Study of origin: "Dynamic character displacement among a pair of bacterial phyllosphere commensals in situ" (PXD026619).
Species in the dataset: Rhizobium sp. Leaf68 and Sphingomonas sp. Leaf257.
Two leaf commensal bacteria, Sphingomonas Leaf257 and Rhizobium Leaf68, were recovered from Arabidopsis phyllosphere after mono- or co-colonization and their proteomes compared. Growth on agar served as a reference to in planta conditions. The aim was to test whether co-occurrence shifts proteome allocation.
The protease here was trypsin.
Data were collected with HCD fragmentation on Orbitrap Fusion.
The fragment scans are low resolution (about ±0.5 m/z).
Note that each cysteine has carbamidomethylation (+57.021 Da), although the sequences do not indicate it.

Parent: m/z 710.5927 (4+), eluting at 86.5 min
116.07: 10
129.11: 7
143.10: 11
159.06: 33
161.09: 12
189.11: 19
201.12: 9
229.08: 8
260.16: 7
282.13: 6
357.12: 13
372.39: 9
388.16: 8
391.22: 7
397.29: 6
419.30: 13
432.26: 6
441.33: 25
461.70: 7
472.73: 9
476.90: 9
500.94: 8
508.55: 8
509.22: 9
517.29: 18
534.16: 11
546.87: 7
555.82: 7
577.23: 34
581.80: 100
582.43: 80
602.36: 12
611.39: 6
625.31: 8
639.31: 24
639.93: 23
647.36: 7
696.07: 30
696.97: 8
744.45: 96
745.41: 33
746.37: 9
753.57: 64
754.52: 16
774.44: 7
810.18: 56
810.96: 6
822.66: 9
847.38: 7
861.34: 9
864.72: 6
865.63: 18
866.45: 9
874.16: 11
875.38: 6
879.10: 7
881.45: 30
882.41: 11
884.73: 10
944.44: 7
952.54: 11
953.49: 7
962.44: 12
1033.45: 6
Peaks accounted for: imm W = 159.06, a2 = 161.09, b2 = 189.11, b3-H2O = 357.12, b4 = 432.26, y8++ = 441.33, y9++ = 476.90, y11++ = 581.80, b11++ = 611.39, y12++ = 639.31, y6 = 647.36, y13++ = 696.07, y7 = 744.45, y7 iso1 = 745.41, y14++ = 753.57, y15++ = 810.18, y23+++ = 822.66, b8 = 861.34, y16++ = 874.16, y8 = 881.45, y8 iso1 = 882.41, y24+++ = 884.73, y9 = 952.54, y9 iso1 = 953.49, b9 = 962.44
ID: STWGKEGDTMQLDIDPLAHPAWTGGR
Confidence in the match: confident, 99%
Modifications: none | Molecular formula: C124H187N35O40S | Error: +0.8 ppm | Explained intensity: 59% | Bonds covered: 15 of 25 | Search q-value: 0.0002 | Source protein: Large ribosomal subunit protein bL31 (rpmE, A0A147J5F4) | Protein positions: 26-51 | Precursor neutral mass: 2838.342 Da | Residues the ladder does not order: S1-T2, K5-D8, P16-L17, A21-R26